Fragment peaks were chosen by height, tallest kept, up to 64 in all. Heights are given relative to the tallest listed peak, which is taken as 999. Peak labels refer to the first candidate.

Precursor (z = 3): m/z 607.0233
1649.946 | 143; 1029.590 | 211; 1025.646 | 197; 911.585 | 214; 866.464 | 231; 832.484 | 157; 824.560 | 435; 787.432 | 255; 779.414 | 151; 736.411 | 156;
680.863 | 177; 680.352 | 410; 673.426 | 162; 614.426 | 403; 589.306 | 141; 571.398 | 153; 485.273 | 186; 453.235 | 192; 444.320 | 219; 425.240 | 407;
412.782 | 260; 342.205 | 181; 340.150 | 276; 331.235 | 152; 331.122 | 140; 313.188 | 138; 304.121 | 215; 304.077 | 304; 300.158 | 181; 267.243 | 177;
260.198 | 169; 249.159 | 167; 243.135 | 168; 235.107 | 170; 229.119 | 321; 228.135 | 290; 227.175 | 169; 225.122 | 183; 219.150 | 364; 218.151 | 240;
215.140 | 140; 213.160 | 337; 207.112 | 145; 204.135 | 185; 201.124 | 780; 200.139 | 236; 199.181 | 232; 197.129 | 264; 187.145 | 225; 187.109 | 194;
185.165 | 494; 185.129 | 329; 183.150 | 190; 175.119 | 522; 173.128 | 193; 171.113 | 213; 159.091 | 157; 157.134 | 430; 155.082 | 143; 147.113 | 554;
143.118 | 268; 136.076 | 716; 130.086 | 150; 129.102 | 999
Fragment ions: 147.113 (y1); 218.151 (y2); 331.235 (y3); 444.320 (y4); 614.426 (y6); 824.560 (y8); 412.782 (y8++); 911.585 (y9); 1025.646 (y10); 225.122 (b2); 340.150 (b3); 453.235 (b4); 129.102 (y1-H2O); 130.086 (y1-NH3); 200.139 (y2-H2O); 201.124 (y2-NH3); 207.112 (b2-H2O); 197.129 (a2); 425.240 (a4); 331.122 (internal ENS); 342.205 (internal LDI)
Matches:
1. [-17.0265]-QLDIIVENSPLGIILAK, 99%
Chemical formula: C84H143N19O25
Precursor mass error: -1.2 ppm
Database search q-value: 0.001
Precursor neutral mass: 1818.048 Da
Stretches of unproven order: Q1-L2, I5-E7, P10-L11, G12-I13

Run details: The biological material was derived from Maribacter sp. MAR_2009_72. The peptides come from proteins digested with trypsin. Recorded with HCD fragmentation (instrument: Q Exactive HF).